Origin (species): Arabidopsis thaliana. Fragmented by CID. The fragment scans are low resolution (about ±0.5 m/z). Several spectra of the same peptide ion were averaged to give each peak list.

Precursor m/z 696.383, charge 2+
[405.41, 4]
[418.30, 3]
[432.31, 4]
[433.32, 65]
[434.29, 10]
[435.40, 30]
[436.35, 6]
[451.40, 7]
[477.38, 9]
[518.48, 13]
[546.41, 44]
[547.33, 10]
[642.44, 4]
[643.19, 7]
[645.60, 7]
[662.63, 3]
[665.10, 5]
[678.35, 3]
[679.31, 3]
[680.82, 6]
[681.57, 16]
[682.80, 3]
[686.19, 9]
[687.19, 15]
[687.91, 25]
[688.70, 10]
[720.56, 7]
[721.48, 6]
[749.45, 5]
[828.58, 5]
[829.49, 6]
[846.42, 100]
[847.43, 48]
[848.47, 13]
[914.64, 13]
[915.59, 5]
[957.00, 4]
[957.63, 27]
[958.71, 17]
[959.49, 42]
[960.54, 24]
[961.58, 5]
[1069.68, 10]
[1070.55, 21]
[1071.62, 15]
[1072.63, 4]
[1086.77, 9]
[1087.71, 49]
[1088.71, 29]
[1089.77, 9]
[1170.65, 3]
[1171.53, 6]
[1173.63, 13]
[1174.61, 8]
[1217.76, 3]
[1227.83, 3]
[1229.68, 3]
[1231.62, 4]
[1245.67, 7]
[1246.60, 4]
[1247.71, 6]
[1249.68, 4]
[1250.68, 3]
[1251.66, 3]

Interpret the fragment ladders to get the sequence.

The neutral mass is 1390.751 Da for the 2+ precursor at m/z 696.383.

y series from the C-terminal end, starting value H2O + H+ (19.018):
y(n) 435.40: +416.38 = an unresolved gap
y(n) 678.35: +242.95 = a gap that may be D + Q, or E + N, or G + W, or R + S (this step gives no order)
y(n) 749.45: +71.10 = A
y(n) 846.42: +96.97 = P
y(n) 959.49: +113.07 = L/I
Mass difference, last y ion to MH+: 432.27 = Q with the terminal +304.21

Start at 1.007 (a proton) and follow the b series from the N-terminus:
b1 433.32: +432.31 = Q with the terminal +304.21
b2 546.41: +113.09 = L/I
b(n) 828.58: +282.17 = an unresolved gap
b(n) 957.63: +129.05 = E
b(n) 1217.76: +260.13 = a gap that may be E + M, or F + L/I, or L/I + M(+15.99), or P + Y (this step gives no order)
Interval from the last b ion to the full peptide (MH+ less H2O): 155.99 = R

The complement of y 678.35 lies 114.16 from b 828.58: N

Combined: [+304.2054]-QLPANE[gap 260.13]R. These steps give only the mass of each gap. Read L as L or I.

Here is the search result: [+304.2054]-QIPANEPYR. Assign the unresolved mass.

PY weighs 260.116, for the gap of 260.13.
The whole peptide comes to 1390.751 Da, against 1390.751 measured.

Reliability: 99%
Annotated peaks: 435.40 y3, 678.35 y5, 749.45 y6, 846.42 y7, 959.49 y8, 433.32 b1, 546.41 b2, 828.58 b5, 957.63 b6, 1217.76 b8, 418.30 y3-NH3, 829.49 y7-NH3, 405.41 a1, 518.48 a2, 434.29 b1+i, 436.35 y3+i, 847.43 y7+i, 958.71 b6+i, 960.54 y8+i